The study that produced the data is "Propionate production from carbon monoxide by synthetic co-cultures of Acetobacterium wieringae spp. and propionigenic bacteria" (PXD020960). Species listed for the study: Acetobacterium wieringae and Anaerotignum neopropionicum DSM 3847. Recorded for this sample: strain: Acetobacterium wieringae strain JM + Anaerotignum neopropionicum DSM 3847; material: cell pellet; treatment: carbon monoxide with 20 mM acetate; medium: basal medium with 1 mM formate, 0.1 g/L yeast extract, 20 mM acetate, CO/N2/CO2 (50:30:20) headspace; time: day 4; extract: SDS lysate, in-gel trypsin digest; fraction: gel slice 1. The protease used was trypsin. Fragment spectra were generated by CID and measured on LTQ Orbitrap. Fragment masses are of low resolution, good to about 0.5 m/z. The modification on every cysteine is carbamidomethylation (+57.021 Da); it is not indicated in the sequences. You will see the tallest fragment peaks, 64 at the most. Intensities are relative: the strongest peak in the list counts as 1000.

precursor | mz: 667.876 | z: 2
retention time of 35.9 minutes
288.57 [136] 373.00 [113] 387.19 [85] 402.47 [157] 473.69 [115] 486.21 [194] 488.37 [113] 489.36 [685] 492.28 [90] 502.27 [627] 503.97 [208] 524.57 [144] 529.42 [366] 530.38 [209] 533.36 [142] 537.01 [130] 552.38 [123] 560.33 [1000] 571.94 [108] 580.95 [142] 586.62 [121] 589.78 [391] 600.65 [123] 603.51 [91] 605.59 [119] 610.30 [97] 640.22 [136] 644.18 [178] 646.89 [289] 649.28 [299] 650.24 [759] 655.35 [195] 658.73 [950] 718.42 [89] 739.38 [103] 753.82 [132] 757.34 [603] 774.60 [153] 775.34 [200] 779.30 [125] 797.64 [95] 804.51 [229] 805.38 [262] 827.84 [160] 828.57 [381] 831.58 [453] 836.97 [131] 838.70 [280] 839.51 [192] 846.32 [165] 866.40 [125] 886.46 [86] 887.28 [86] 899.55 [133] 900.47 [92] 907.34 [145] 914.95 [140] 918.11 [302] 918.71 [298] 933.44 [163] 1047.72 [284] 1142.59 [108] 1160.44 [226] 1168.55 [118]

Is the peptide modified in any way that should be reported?
No reportable modification.

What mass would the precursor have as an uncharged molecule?
A neutral mass of 1333.737 Da follows from (m/z − 1.00728) × 2.

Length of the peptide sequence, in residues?
It contains 13 residues.

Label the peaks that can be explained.
b5-H2O: 486.21
y4: 489.36
y10^2 or a6: 533.36
y5: 560.33
y11^2: 589.78
precursor-H2O^2: 658.73
y7: 774.60
b8: 775.34
b9-H2O: 828.57
y8: 831.58
b9: 846.32
y9: 918.71
b10: 933.44
b11 or y10-H2O: 1047.72
b12-H2O: 1142.59

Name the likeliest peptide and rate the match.
GVLFSGTIASNLR (99%)

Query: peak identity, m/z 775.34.
The ion observed at m/z 775.34 is b8. It represents the first 8 residues (GVLFSGTI), charge 1+.

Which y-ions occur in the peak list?
y4, y5, y7, y8, y9 and y11.

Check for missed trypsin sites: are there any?
No missed cleavages.

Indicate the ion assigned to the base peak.
The ion at m/z 560.33 is y5, corresponding to the last 5 residues (ASNLR), charge 1+.